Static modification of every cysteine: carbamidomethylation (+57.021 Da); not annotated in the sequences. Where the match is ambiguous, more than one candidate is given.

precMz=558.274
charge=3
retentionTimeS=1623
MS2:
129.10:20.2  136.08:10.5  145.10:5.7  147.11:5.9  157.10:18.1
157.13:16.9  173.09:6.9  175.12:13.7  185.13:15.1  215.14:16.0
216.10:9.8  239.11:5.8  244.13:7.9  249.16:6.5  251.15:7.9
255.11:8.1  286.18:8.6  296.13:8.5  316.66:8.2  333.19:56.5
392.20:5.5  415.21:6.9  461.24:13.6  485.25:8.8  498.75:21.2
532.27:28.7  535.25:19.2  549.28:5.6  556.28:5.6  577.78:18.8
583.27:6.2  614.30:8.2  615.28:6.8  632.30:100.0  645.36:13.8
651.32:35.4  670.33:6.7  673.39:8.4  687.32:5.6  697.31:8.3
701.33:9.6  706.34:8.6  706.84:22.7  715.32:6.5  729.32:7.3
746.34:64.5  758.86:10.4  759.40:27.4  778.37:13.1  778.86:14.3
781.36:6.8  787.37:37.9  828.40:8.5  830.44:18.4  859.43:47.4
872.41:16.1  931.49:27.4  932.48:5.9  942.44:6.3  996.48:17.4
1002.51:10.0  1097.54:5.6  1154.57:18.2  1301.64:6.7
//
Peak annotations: a2 = 129.10, b2 = 157.10, y1 = 175.12, y4-NH3^2 = 216.10, TH internal = 239.11, b3 = 244.13, HL internal = 251.15, GTH internal = 296.13, y6^2 = 316.66, y3 = 333.19, y9^2 = 498.75, y5 = 535.25, y10^2 = 549.28, y11^2 = 577.78, y6-H2O = 614.30, y6 = 632.30, y12^2 = 651.32, y13-H2O^2 = 706.34, y13-NH3^2 = 706.84, y7-NH3 = 729.32, y7 = 746.34, y14^2 = 758.86, y15-H2O^2 = 778.37, y15-NH3^2 = 778.86, y15^2 = 787.37, y8 = 859.43, y9 = 996.48, y10 = 1097.54, y11 = 1154.57, y12 = 1301.64
Candidate: VGSQFGTHLNPSDTGR
Match confidence: very strong
Other possibilities: none found
Modified residues: none
Molecular formula: C70H109N23O25
Observed mass: 1671.800 Da

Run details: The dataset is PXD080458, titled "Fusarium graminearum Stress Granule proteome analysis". This sample is of Fusarium graminearum origin. The sample: extract: stress granule-enriched fraction. The peptides result from digestion with trypsin. These spectra were measured on Q Exactive.